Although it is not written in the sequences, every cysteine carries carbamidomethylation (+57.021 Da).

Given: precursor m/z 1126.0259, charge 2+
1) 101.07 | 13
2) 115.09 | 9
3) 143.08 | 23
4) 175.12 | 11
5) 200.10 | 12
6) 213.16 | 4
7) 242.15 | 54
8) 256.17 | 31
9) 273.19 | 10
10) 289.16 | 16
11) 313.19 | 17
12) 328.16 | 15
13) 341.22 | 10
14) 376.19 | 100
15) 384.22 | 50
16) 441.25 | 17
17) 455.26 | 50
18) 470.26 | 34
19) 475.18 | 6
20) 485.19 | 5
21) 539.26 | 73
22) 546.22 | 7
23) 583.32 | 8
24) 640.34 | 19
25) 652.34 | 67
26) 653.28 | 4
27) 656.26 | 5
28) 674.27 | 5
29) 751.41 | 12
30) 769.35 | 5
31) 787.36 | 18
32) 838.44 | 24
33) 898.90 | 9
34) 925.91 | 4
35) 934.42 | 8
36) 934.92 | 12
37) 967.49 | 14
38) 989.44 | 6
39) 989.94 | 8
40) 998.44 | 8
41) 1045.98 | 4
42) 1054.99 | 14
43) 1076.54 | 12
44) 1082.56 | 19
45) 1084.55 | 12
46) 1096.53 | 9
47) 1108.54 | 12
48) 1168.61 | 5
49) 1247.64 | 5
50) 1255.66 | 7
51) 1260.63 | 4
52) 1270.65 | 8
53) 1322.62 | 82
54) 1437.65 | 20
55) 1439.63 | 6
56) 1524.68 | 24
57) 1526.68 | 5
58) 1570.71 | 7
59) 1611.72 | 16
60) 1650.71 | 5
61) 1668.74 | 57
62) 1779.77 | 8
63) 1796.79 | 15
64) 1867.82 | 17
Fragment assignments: Imm-Q 101.07, a1 115.09, b1 143.08, y1 175.12, QA internal 200.10, VL internal 213.16, LQ internal 242.15, b2 256.17, y2 289.16, LQA internal 313.19, QAQ internal 328.16, y3 376.19, b3 384.22, LQAQ internal 441.25, b4 455.26, PEEE internal 485.19, y4 539.26, b5 583.32, b6 640.34, y5 652.34, y6 751.41, y7 838.44, y16^2 898.90, y17-17^2 925.91, y17^2 934.42, y17^2 isotope 934.92, y8 967.49, y18-18^2 989.44, y18-17^2 989.94, y18^2 998.44, y19-18^2 1045.98, y19^2 1054.99, y9 1096.53, y11 1322.62, y12 1437.65, y13 1524.68, y14 1611.72, y15-18 1650.71, y15 1668.74, y16-17 1779.77, y16 1796.79, y17 1867.82
Possible peptides: {"(carb)-VLQAQGSSDPEEESVLYSNR": 0.99}
Elemental formula: C93H147N27O38
Calculated mass: 2250.0400 Da
Explained intensity: 82%
Backbone bonds with an ion: 18 of 19
Protein: Mitochondrial import receptor subunit TOM34 (TOMM34, Q15785)
Species: Homo sapiens
Residues whose order the peaks leave open: P10-E11

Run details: The sample was taken from Homo sapiens. Recorded for this sample: material: cells; strain: 143B.TK- and its rho0 derivative (mixed); method: SILAC labelling, Q Exactive; silac mix: rho0 cells versus parental 143B.TK- cells. Proteins were subjected to digestion with trypsin. These are HCD spectra.